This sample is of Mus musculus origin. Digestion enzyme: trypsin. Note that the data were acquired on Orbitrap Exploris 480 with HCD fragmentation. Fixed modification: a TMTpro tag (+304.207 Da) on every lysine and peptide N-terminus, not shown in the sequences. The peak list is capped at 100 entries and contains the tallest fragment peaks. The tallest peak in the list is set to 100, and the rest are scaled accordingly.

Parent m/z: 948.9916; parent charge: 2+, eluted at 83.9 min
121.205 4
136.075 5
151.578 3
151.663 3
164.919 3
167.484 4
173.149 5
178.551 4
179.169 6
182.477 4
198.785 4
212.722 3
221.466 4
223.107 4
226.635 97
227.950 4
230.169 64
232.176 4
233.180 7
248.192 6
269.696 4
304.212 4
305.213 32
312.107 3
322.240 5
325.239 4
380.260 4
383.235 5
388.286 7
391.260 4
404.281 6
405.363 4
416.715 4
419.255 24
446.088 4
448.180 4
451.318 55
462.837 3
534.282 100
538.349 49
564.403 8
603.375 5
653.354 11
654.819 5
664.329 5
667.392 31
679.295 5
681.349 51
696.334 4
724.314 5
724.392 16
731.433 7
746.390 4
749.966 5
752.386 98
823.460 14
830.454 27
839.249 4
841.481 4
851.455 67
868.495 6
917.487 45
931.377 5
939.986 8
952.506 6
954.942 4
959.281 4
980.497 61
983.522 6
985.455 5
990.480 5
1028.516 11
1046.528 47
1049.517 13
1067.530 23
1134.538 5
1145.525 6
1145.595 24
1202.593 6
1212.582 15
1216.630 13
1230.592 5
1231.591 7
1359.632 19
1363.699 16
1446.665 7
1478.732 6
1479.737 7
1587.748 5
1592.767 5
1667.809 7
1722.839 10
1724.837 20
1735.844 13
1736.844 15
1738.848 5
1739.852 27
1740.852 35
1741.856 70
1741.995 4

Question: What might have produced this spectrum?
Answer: NDFAVESYESK (99%)

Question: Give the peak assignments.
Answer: [(534.28, "b2+"), (752.39, "b4+"), (851.46, "b5+"), (980.50, "b6+"), (451.32, "y1+"), (681.35, "b3+"), (538.35, "y2+"), (1046.53, "y6+"), (917.49, "y5+"), (305.21, "cleaved tag"), (667.39, "y3+"), (830.45, "y4+"), (419.26, "b1+"), (1145.60, "y7+"), (1067.53, "b7+"), (1359.63, "b9+"), (724.39, "a4+"), (1363.70, "y9+"), (1212.58, "b8-H2O+"), (823.46, "a5+"), (1049.52, "b7-H2O+"), (1216.63, "y8+"), (653.35, "a3+"), (1028.52, "y6-H2O+"), (939.99, "precursor-H2O++"), (1231.59, "b8+ iso1"), (1479.74, "y10+ iso1"), (1446.67, "b10+"), (1202.59, "a8+"), (952.51, "a6+"), (1478.73, "y10+"), (1230.59, "b8+"), (664.33, "b3-NH3+"), (136.08, "immonium Y"), (391.26, "a1+")]

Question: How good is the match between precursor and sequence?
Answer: A theoretical m/z of 948.9954 puts the error at -4.0 ppm.

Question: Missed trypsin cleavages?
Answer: Zero.